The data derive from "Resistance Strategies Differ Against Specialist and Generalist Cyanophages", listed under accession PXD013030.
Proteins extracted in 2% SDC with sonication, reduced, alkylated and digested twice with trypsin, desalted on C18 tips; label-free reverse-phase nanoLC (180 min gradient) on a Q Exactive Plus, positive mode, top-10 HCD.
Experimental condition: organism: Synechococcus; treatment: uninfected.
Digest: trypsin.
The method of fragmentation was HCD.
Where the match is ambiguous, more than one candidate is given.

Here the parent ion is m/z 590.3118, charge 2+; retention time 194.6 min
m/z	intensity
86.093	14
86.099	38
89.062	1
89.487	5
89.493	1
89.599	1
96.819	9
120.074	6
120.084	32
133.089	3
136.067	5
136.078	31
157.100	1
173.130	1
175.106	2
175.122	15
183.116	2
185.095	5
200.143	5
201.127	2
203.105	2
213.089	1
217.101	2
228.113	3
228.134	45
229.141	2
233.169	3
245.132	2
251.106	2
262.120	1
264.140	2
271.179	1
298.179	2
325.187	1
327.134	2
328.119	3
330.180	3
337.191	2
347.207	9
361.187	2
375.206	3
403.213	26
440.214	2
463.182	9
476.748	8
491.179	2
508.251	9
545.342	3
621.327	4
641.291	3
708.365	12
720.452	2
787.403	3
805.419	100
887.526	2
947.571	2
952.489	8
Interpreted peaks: 361.187: y3 +ADR, 508.251: y4 +F, 708.365: y6 +SL, 805.419: y7 +P, 403.213: y7(2+), 952.489: y8 +F, 476.748: y8(2+), 228.134: b3 +GGL, 375.206: b4 +F, 787.403: y7-H2O, 347.207: a4
Proposed sequence: GGLFPSLFADR (confident, 99%)
Modifications: none
Formula: C55H82N14O15
Monoisotopic mass: 1178.6084 Da
Cleavages seen: 5 of 10
Observed mass: 1178.609 Da
Residues the ladder does not order: G1-L3, S6-L7, A9-R11